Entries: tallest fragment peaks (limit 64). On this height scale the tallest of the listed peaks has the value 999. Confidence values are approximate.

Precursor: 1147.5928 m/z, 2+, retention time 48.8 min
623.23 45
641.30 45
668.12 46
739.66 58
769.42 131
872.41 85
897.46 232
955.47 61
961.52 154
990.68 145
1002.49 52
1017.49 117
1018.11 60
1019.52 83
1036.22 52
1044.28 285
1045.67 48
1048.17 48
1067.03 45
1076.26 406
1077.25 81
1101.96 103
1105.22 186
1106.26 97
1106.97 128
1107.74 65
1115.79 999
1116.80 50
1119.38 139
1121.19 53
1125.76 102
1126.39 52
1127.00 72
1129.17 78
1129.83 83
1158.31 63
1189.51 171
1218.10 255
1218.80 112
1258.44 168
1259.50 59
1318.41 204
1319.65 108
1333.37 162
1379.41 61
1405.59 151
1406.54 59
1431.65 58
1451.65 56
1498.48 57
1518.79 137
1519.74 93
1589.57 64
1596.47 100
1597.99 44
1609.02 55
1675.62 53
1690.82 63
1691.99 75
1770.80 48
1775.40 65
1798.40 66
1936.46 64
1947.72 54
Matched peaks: y6+ (668.12) | y7+ +T (769.42) | y9+ +GA (897.46) | y10+ +F (1044.28) | y12+ +TI (1258.44) | y13+ +F (1405.59) | y14+ +L (1518.79) | y16+ +TA (1690.82) | y19++ +TQN (1017.49) | b8-NH3+ (872.41) | b9-NH3+ (1019.52) | b10-H2O+ (1119.38) | a17+ (1770.80) | y12+ iso1 (1259.50) | y13+ iso1 (1406.54) | y14+ iso1 (1519.74) | y16+ iso1 (1691.99)
Assignment: M[Oxidation]ITQNTALFTIFGATGDLAHR
ID confidence: 99%
Formula: C101H160N28O31S | Monoisotopic mass: 2293.1525 Da | Explained intensity: 27% | Backbone bonds with an ion: 9 of 20 | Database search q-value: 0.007 | Protein's organism: Trichococcus patagoniensis | Order not fixed by the main ion series: M1-I2, T3-N5, T6-A7, T10-I11, G13-A14, G16-R21

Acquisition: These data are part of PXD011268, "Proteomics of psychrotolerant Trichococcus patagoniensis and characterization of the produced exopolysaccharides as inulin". The origin of the sample is Trichococcus patagoniensis. Conditions of this sample: strain: DSM 18806T; material: cells; treatment: growth at 30 °C; extract: French press lysate, in-gel tryptic digest; fraction: gel slice b. Protease for the digest: trypsin. Fragmentation: CID; instrument: LTQ Orbitrap. Fragments were measured at unit resolution, so match them within 0.5 m/z.